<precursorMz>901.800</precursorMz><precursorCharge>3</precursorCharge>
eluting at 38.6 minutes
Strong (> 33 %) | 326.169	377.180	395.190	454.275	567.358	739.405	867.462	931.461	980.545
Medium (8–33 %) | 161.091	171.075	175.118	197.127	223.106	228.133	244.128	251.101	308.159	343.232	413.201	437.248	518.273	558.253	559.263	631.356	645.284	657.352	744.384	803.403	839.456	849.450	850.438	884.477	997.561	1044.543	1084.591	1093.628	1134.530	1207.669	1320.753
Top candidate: [Gln->pyro-Glu]-QITSYSIDKDGKLNLIQGDIPVM[Oxidation]R
Confidence: 0.90
Modified residues: cyclisation to pyroglutamate on the N-terminus and oxidation on M23
Formula: C118H195N31O39S
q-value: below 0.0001
Species: Flavobacterium johnsoniae
Observed mass: 2702.378 Da
Order not fixed by the main ion series: Q1-T3, Y5-D10, G11-L15, G18-D19, P21-M23
Fragment annotation:
y(1): 175.118
a(2): 197.127
b(3)-H2O: 308.159
b(3): 326.169
b(4)-H2O: 395.190
b(4): 413.201
y(4)-CH4SO: 454.275
y(4): 518.273
b(5)-H2O: 558.253
y(5)-CH4SO: 567.358
y(5): 631.356
b(6)-H2O: 645.284
y(7)-CH4SO: 739.405
y(7): 803.403
y(8)-CH4SO: 867.462
y(8): 931.461
y(9)-CH4SO: 980.545
y(9): 1044.543
y(10)-CH4SO: 1093.628
b(10): 1134.530
y(11)-CH4SO: 1207.669
y(12)-CH4SO: 1320.753

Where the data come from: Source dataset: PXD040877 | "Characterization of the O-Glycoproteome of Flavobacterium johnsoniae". Sample species: Flavobacterium johnsoniae UW101. Sample conditions: strain: UW101; material: soluble fraction; extract: SDS-PAGE gel bands, trypsin digest. The protease used was trypsin. Spectra from Orbitrap Fusion Lumos.